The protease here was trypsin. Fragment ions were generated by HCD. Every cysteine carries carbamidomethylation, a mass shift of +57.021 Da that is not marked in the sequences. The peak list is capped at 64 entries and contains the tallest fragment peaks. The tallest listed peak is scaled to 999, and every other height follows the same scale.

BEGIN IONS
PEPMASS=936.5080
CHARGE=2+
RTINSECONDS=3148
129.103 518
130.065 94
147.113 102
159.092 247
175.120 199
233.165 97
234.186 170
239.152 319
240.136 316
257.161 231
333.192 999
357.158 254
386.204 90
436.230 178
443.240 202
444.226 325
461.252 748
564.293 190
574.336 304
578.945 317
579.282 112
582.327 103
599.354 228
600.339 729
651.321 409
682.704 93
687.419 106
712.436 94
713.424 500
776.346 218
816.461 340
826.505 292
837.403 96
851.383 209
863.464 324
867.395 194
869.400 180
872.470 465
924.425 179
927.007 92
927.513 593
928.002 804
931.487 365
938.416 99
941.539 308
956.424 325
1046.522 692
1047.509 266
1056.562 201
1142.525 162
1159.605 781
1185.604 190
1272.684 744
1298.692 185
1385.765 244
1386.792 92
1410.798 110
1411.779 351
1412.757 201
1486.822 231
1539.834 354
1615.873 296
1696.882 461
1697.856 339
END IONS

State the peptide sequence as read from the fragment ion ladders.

The uncharged mass of the precursor at m/z 936.5080 (2+) is 1871.001 Da.

The y series goes from the C-terminus, and its starting value is water plus a proton (19.018):
y1 147.113: +128.095 = K
y2 333.192: +186.079 = W
y3 461.252: +128.060 = Q
y4 574.336: +113.084 = L/I
y5 687.419: +113.083 = L/I
y6 816.461: +129.042 = E
y7 931.487: +115.026 = D
y8 1046.522: +115.035 = D
y9 1159.605: +113.083 = L/I
y10 1272.684: +113.079 = L/I
y11 1385.765: +113.081 = L/I
y12 1486.822: +101.057 = T
y13 1615.873: +129.051 = tentatively E
The last y ion falls 256.14 short of MH+, which corresponds to possibly K + Q, or Q + Q (order not shown)

b ions in order from the N-terminus, measured from a proton (1.007):
b2 257.161: +256.154 = possibly K + Q (order not shown)
b3 386.204: +129.043 = tentatively E
b5 600.339: +214.135 = possibly L/I + T (order not shown)
b6 713.424: +113.085 = L/I
b7 826.505: +113.081 = L/I
b8 941.539: +115.034 = D
b9 1056.562: +115.023 = D
b10 1185.604: +129.042 = E
b11 1298.692: +113.088 = L/I
b12 1411.779: +113.087 = L/I
b13 1539.834: +128.055 = Q
From the final b ion to the full peptide (MH+, water subtracted): 314.16 = possibly K + W (order not shown)

Combined: {256.154}{129.043}TLLLDDELLQWK. These steps give only the mass of each gap. L stands for leucine or isoleucine, which have the same mass.

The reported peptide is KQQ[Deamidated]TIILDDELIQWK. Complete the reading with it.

The gap of 256.154 is KQ, calculated 256.154.
The gap of 129.043 is Q[Deamidated], calculated 129.043.
Calculated mass 1871.004 Da; observed 1871.001 Da.

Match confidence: 0.99
Annotated peaks:
mz,ion
129.103,y_1-H2O
147.113,y_1
159.092,immonium W
239.152,b_2-H2O
240.136,b_2-NH3
257.161,b_2
333.192,y_2
386.204,b_3
443.240,y_3-H2O
444.226,y_3-NH3
461.252,y_3
574.336,y_4
582.327,b_5-H2O
600.339,b_5
687.419,y_5
713.424,b_6
816.461,y_6
826.505,b_7
863.464,b_14^2
872.470,y_14^2
927.513,p-H2O^2
928.002,p-NH3^2
931.487,y_7
941.539,b_8
1046.522,y_8
1056.562,b_9
1159.605,y_9
1185.604,b_10
1272.684,y_10
1298.692,b_11
1385.765,y_11
1411.779,b_12
1486.822,y_12
1539.834,b_13
1615.873,y_13